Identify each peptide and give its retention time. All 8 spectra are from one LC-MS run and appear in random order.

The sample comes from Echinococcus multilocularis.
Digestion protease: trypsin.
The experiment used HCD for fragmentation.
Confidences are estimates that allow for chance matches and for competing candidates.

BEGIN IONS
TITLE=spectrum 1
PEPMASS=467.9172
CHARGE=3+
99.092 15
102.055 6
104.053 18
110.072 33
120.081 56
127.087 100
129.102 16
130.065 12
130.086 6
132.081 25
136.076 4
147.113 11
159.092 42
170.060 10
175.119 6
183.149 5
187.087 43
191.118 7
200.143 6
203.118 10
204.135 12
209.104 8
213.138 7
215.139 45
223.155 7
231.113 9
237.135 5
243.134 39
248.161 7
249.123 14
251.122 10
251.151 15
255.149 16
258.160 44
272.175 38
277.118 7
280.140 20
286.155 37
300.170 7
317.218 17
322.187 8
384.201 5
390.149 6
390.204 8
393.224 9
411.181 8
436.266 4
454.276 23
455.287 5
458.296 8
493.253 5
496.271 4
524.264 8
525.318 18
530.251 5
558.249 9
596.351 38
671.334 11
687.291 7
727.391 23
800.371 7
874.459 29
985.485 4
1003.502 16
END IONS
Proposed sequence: VWIEFMAAHLGK [99%]
Ion assignments:
mz,ion
102.055,imm. E
104.053,imm. M
110.072,imm. H
120.081,imm. F
129.102,y1-H2O
130.086,y1-NH3
147.113,y1
159.092,imm. W
204.135,y2
209.104,int(AH)
215.139,int(IE-CO)
223.155,int(HL-CO)
243.134,int(IE)
249.123,int(EF-CO)
251.151,int(HL)
258.160,a2
272.175,int(WI-CO)
277.118,int(EF)
280.140,int(AAH)
286.155,b2
300.170,int(WI)
317.218,y3
322.187,int(AHL)
390.204,int(IEF)
393.224,int(AAHL)
411.181,int(MAAH)
436.266,y4-H2O
454.276,y4
493.253,y9-H2O^2
525.318,y5
596.351,y6
727.391,y7
874.459,y8
985.485,y9-H2O
1003.502,y9
tR = 39.5 min

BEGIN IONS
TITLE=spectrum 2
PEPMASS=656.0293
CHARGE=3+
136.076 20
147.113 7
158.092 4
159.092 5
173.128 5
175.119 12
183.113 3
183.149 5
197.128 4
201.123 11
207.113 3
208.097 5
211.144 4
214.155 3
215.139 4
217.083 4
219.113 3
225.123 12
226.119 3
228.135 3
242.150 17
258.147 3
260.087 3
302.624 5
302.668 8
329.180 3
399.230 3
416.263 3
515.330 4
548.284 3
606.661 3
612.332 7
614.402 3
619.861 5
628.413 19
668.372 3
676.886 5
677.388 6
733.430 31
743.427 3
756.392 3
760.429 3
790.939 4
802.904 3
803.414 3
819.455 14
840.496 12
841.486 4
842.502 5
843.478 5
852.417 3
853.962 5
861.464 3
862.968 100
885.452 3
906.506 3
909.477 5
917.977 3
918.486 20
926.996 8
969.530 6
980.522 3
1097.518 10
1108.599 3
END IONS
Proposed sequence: LQSGDINLREPDIVQIR [99%]
Ion assignments:
mz,ion
158.092,y1-NH3
175.119,y1
214.155,a2
225.123,b2-NH3
228.135,int(IN)
242.150,b2
260.087,int(SGD)
329.180,b3
399.230,y3-NH3
416.263,y3
515.330,y4
612.332,b11^2
619.861,y10^2
628.413,y5
668.372,y11-NH3^2
676.886,y11^2
677.388,y11^2 iso1
733.430,y12^2
743.427,y6
790.939,y13^2
819.455,y14^2
840.496,y7
853.962,y15-H2O^2
862.968,y15^2
917.977,y16-H2O^2
918.486,y16-NH3^2
926.996,y16^2
969.530,y8
980.522,b9-NH3
1108.599,y9-NH3
tR = 33.5 min

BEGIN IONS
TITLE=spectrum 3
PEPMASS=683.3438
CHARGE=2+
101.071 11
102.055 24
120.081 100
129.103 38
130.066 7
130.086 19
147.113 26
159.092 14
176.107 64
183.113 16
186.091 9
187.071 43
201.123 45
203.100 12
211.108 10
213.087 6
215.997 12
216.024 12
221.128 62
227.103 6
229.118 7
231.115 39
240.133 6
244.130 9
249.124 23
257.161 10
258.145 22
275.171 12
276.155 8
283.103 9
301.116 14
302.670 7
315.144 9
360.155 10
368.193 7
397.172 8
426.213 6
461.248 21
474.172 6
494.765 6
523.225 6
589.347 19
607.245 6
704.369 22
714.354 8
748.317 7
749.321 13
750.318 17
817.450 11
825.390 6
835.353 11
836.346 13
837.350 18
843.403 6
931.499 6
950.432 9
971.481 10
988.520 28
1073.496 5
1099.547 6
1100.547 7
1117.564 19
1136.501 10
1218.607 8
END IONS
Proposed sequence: FTEGNIDKWQK [99%]
Ion assignments:
mz,ion
101.071,imm. Q
102.055,imm. E
120.081,imm. F
129.103,y1-H2O
130.086,y1-NH3
147.113,y1
159.092,imm. W
187.071,int(EG)
201.123,int(ID-CO)
221.128,a2
229.118,int(ID)
231.115,b2-H2O
244.130,int(DK)
249.124,b2
257.161,y2-H2O
258.145,y2-NH3
275.171,y2
283.103,int(EGN-H2O)
301.116,int(EGN)
315.144,int(WQ)
360.155,b3-H2O
461.248,y3
494.765,y8^2
589.347,y4
704.369,y5
817.450,y6
931.499,y7
971.481,y8-NH3
988.520,y8
1073.496,b9-H2O
1099.547,y9-H2O
1100.547,y9-NH3
1117.564,y9
1218.607,y10
tR = 23.1 min

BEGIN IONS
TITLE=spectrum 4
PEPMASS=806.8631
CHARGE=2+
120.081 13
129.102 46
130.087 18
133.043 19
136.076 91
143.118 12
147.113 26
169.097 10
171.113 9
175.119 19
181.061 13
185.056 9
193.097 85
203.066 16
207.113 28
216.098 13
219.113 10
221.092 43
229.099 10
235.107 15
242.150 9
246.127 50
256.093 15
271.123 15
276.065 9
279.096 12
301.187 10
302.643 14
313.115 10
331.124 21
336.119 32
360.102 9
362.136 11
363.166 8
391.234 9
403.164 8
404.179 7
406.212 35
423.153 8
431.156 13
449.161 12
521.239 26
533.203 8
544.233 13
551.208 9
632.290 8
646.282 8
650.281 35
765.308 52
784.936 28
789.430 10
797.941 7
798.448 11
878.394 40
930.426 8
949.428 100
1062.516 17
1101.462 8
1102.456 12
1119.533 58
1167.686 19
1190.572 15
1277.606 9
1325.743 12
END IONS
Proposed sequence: GYDSAGIAIDEDC(+57.02)VK [99%]
Ion assignments:
mz,ion
129.102,y1-H2O
130.087,y1-NH3
133.043,imm. C(cam)
136.076,imm. Y
143.118,int(GI-CO)
147.113,y1
171.113,int(GI)
185.056,int(DS-H2O)
193.097,a2
203.066,int(DS)
216.098,int(SAG)
221.092,b2
242.150,int(AGI)
276.065,int(DC(+57.02))
279.096,int(YD)
331.124,int(DSAG)
336.119,b3
360.102,int(DED)
406.212,y3
423.153,b4
521.239,y4
533.203,b6-H2O
551.208,b6
646.282,b7-H2O
650.281,y5
765.308,y6
878.394,y7
949.428,y8
1062.516,y9
1119.533,y10
1190.572,y11
1277.606,y12
tR = 27.8 min

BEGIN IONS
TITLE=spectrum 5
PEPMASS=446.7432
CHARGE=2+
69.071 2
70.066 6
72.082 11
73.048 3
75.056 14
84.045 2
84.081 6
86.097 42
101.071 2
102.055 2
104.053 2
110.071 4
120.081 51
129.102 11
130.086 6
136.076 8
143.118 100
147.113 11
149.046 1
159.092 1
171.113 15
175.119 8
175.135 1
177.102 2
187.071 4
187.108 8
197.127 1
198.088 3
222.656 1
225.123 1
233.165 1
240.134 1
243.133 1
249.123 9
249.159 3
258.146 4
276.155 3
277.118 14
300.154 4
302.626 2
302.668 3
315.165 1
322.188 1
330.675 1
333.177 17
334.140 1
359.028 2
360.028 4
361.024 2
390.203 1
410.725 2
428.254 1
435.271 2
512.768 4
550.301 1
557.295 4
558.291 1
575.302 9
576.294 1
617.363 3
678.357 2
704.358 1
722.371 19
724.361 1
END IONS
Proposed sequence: GIFELGEK [99%]
Ion assignments:
mz,ion
84.045,imm. E-H2O
84.081,imm. K-NH3
86.097,imm. L/I
102.055,imm. E
120.081,imm. F
129.102,y1-H2O
130.086,y1-NH3
143.118,a2
147.113,y1
171.113,b2
187.071,int(GE)
225.123,int(EL-H2O)
243.133,int(EL)
249.123,int(FE-CO)
258.146,y2-H2O
276.155,y2
277.118,int(FE)
300.154,int(ELG)
315.165,y3-H2O
333.177,y3
390.203,int(IFE)
428.254,y4-H2O
557.295,y5-H2O
575.302,y5
704.358,y6-H2O
722.371,y6
tR = 29.4 min

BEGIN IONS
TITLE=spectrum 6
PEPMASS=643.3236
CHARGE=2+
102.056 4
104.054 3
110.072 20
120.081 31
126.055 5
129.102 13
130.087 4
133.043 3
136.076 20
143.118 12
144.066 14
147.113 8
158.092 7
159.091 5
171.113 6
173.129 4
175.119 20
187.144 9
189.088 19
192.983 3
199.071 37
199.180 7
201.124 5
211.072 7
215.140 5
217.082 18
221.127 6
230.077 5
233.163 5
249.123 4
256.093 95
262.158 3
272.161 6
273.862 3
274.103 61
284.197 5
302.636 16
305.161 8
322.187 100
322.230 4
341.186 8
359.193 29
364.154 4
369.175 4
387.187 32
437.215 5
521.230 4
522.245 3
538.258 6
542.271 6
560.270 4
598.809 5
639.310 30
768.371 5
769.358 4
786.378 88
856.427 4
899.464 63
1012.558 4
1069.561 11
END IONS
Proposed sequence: DTGLIFTTDFR [99%]
Ion assignments:
mz,ion
120.081,imm. F
143.118,int(GL-CO)
158.092,y1-NH3
171.113,int(GL)
175.119,y1
189.088,a2
199.071,b2-H2O
217.082,b2
221.127,int(FT-CO)
249.123,int(FT)
256.093,b3-H2O
272.161,int(TGL)
274.103,b3
284.197,int(GLI)
305.161,y2-NH3
322.187,y2
359.193,a4
369.175,b4-H2O
387.187,b4
437.215,y3
521.230,y4-NH3
538.258,y4
639.310,y5
768.371,y6-H2O
769.358,y6-NH3
786.378,y6
899.464,y7
1069.561,y9
tR = 38.4 min

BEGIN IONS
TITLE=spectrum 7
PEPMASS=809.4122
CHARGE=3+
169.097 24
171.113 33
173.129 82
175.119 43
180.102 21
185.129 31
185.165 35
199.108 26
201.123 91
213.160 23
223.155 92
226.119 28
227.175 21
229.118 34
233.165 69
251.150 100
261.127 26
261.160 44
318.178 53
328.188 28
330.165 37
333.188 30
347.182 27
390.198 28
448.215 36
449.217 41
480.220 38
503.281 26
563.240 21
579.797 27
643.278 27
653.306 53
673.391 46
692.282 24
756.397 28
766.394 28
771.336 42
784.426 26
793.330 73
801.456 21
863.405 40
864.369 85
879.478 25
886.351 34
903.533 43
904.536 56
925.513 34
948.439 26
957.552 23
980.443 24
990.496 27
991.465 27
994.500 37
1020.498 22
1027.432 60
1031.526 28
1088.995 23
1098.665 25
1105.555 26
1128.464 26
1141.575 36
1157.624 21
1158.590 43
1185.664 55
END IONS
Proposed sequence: IFSVRPGTVLDLTYATEDDASR [99%]
Ion assignments:
mz,ion
175.119,y1
233.165,a2
261.160,b2
328.188,int(VLD)
330.165,int(DLT)
333.188,y3
448.215,y4
563.240,y5
692.282,y6
793.330,y7
864.369,y8
957.552,b9
990.496,y18^2
1027.432,y9
1185.664,b11
tR = 39.3 min

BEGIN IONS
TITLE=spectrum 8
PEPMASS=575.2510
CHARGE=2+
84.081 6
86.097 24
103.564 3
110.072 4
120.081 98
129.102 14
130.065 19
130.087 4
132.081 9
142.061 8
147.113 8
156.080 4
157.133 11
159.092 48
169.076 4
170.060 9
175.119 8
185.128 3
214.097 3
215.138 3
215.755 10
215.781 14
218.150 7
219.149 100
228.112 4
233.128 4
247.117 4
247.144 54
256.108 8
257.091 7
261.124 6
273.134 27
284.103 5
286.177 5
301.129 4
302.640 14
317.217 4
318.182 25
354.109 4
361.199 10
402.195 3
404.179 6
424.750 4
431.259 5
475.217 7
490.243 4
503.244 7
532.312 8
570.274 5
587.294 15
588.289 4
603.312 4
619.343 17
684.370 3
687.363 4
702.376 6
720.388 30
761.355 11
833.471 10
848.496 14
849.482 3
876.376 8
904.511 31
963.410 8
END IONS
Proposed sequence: WSDSSPEWR [99%]
Ion assignments:
mz,ion
159.092,imm. W
175.119,y1
256.108,b2-H2O
361.199,y2
490.243,y3
570.274,y4-NH3
587.294,y4
761.355,y6
876.376,y7
963.410,y8
Probably co-isolated: FVAITSTNVAK/2 at m/z 575.83, with y1 147.113, y2 218.150, b2 247.144, y3 317.217, b3 318.182, y4 431.259, b5 532.312, b6 619.343, b7 720.388, y8 833.471, y9 904.511
tR = 25.1 min